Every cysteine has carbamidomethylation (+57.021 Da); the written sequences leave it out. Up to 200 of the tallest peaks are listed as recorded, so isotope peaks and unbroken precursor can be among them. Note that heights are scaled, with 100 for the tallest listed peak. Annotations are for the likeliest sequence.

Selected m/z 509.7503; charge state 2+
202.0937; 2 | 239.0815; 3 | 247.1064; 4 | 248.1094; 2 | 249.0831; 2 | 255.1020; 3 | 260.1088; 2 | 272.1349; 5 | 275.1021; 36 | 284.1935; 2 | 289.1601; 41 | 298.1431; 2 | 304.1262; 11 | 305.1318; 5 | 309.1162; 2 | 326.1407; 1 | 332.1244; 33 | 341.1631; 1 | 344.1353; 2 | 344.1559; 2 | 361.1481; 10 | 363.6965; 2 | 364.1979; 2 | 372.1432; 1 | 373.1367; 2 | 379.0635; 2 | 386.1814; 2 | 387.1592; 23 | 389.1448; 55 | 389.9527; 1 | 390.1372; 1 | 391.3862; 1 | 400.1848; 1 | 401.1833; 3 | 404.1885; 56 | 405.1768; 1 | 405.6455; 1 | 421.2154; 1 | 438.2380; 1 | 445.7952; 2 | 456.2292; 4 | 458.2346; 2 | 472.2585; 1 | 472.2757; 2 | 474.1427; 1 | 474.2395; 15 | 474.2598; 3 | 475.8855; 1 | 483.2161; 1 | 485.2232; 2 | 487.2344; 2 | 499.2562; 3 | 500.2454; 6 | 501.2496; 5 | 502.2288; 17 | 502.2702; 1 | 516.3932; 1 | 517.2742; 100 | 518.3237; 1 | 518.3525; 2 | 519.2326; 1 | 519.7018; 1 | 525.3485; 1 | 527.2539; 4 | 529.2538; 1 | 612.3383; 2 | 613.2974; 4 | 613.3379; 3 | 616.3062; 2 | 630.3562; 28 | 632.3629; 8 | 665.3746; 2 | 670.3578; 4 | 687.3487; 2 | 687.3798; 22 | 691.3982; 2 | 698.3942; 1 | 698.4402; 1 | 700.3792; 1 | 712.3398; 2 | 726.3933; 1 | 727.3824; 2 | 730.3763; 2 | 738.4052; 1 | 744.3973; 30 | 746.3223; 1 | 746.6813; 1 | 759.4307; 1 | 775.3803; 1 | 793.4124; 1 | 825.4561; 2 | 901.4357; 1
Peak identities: 289.1601 [y2 +NR]; 404.1885 [y3 +D]; 517.2742 [y4 +L]; 630.3562 [y5 +L]; 687.3798 [y6 +G]; 744.3973 [y7 +G]; 275.1021 [b2 +[Glu->pyro-Glu]-EY]; 332.1244 [b3 +G]; 389.1448 [b4 +G]; 502.2288 [b5 +L]; 272.1349 [y2-17]; 386.1814 [y3-18]; 387.1592 [y3-17]; 499.2562 [y4-18]; 500.2454 [y4-17]; 670.3578 [y6-17]; 726.3933 [y7-18]; 363.6965 [y7-18^2]; 247.1064 [a2]; 304.1262 [a3]; 361.1481 [a4]; 305.1318 [a3 13C]
Peptide candidates:
1. [Glu->pyro-Glu]-EYGGLLDNR (75%)
Measured neutral mass: 1017.486 Da

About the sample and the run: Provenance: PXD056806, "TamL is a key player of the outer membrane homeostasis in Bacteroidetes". Organism of origin: Flavobacterium johnsoniae. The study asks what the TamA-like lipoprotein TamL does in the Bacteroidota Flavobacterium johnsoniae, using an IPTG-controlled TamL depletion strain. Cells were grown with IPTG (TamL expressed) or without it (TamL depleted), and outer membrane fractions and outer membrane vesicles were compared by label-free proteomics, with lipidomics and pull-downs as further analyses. Sample details: medium: CYE medium. The digest was prepared with trypsin. The experiment used timsTOF Pro as its mass spectrometer.